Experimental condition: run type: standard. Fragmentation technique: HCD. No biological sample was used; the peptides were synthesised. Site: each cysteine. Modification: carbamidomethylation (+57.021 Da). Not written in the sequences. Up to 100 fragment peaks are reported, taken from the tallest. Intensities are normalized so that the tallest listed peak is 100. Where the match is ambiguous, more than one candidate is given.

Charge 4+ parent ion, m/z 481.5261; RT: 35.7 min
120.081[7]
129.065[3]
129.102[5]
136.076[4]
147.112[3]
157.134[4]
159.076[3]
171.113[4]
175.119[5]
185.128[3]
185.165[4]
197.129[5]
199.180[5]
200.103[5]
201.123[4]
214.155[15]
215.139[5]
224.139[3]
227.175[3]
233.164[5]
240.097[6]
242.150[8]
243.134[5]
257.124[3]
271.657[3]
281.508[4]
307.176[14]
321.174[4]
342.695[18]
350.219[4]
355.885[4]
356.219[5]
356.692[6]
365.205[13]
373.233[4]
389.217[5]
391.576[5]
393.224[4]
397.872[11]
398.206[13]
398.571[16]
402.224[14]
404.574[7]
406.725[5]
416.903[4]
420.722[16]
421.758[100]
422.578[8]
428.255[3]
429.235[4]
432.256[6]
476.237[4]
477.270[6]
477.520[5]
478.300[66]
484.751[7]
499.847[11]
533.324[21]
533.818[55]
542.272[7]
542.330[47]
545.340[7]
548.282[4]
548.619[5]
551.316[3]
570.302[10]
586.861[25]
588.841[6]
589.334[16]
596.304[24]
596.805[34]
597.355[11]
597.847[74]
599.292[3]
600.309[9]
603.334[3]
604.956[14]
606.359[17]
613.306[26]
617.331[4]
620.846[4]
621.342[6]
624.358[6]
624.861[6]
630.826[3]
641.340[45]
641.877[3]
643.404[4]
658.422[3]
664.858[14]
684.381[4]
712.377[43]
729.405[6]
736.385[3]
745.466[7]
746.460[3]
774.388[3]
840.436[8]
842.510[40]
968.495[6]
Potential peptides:
* VLHGYAAQQLPSLLKER, probability 99%
Error: +0.8 ppm; Matched intensity: 60%; Neutral mass: 1922.075 Da; Order taken from the database: V1-H3, G4-Y5, K15-E16
What each peak is: 136.076 (imm(Y)) | 175.119 (y1) | 185.165 (a2) | 199.180 (internal LL-CO) | 200.103 (internal AQ) | 201.123 (internal SL) | 214.155 (internal QL-CO) | 227.175 (internal LL) | 242.150 (internal QL) | 257.124 (internal QQ) | 281.508 (y7+++) | 321.174 (b6++) | 350.219 (b3) | 356.692 (b7++) | 373.233 (y6++) | 404.574 (y10+++) | 420.722 (b8++) | 421.758 (y7++) | 428.255 (y11+++) | 432.256 (y3) | 476.237 (b9-NH3++) | 477.270 (parent-NH3++++) | 477.520 (parent-NH3++++ 13C) | 478.300 (y8++) | 484.751 (b9++) | 533.324 (y9-H2O++) | 533.818 (y9-NH3++) | 542.330 (y9++) | 545.340 (y4) | 570.302 (b5) | 597.355 (y10-H2O++) | 597.847 (y10-NH3++) | 606.359 (y10++) | 641.340 (b6) | 641.877 (y11++) | 658.422 (y5) | 684.381 (a7) | 712.377 (b7) | 840.436 (b8) | 842.510 (y7) | 968.495 (b9)